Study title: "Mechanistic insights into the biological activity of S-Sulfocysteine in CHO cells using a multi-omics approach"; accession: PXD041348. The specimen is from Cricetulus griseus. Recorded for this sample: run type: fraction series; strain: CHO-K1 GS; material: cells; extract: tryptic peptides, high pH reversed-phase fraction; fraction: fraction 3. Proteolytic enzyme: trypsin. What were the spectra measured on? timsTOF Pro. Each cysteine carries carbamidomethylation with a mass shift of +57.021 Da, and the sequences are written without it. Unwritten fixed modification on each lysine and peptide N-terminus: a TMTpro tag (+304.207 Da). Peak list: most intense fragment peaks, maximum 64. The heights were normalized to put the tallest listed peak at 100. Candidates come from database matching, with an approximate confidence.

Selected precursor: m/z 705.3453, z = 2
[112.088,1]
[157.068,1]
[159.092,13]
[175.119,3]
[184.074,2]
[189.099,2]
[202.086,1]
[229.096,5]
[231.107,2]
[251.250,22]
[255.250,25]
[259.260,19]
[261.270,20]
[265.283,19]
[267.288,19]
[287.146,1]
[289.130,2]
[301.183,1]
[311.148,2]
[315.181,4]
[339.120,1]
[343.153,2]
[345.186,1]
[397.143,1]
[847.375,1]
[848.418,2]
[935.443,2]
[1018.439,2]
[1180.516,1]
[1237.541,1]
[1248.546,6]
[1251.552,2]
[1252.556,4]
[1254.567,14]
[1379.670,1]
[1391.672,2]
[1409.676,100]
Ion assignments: y1 +R (175.119) | y10 (847.375) | y13 +GGG (1018.439) | b9 (848.418) | b10 +S (935.443) | precursor (1409.676) | W immonium (159.092)
Assignment: SGGGGGGGGSWGGR - highly likely
Modifications: only the fixed ones
Error: -0.6 ppm
Bonds covered: 5 of 13
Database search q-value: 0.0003
Protein: Heterogeneous nuclear ribonucleoprotein A0 (A0A8C2LJU2)
Residues whose order the peaks leave open: W11-G13